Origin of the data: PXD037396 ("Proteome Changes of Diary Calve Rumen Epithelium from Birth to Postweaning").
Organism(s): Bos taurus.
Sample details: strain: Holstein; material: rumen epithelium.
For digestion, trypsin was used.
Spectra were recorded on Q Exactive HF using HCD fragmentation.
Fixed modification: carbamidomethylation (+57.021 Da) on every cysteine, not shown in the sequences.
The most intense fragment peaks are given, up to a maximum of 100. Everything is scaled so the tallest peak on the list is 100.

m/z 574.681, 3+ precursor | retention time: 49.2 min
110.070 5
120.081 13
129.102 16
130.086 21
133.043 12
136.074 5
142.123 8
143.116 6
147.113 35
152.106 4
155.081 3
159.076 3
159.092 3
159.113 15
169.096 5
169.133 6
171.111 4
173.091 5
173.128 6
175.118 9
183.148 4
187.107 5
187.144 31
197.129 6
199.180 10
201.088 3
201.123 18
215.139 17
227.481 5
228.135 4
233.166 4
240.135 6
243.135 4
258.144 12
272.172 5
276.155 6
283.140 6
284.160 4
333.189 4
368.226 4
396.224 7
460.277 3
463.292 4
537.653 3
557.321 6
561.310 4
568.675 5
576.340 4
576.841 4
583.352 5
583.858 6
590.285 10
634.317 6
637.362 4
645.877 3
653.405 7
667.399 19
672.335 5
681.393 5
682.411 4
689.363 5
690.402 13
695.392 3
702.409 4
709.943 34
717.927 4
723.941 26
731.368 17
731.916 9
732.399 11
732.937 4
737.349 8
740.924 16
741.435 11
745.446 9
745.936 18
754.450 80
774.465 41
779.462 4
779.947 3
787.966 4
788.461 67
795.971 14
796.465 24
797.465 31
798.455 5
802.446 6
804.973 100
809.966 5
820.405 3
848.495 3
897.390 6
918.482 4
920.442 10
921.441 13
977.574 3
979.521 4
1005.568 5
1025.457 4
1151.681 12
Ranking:
1. LTSLRPELVRPALEK - 0.99
Mods: none
Calculated monoisotopic mass: 1721.0200 Da
Matched intensity: 54%
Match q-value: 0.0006
Cleavage: one end was not made by the enzyme
Marked peaks: y(1)-H2O = 129.102; y(1)-NH3 = 130.086; y(1) = 147.113; internal PA = 169.096; internal SL-CO = 173.128; a(2) = 187.144; b(2)-H2O = 197.129; internal SL = 201.123; b(2) = 215.139; internal EL = 243.135; y(2)-H2O = 258.144; y(2) = 276.155; b(3)-H2O = 284.160; y(4) = 460.277; y(8)²⁺ = 463.292; y(5) = 557.321; prec-H2O³⁺ = 568.675; y(10)²⁺ = 576.340; y(10)²⁺+i = 576.841; b(10)²⁺ = 583.352; b(10)²⁺+i = 583.858; y(11)-NH3²⁺ = 645.877; b(12)²⁺ = 667.399; b(13)²⁺ = 723.941; y(13)-H2O²⁺ = 745.446; y(13)-NH3²⁺ = 745.936; y(13)²⁺ = 754.450; b(14)-H2O²⁺ = 779.462; b(14)-NH3²⁺ = 779.947; b(14)²⁺ = 788.461; y(14)-H2O²⁺ = 795.971; y(14)-NH3²⁺ = 796.465; y(14)²⁺ = 804.973; y(10) = 1151.681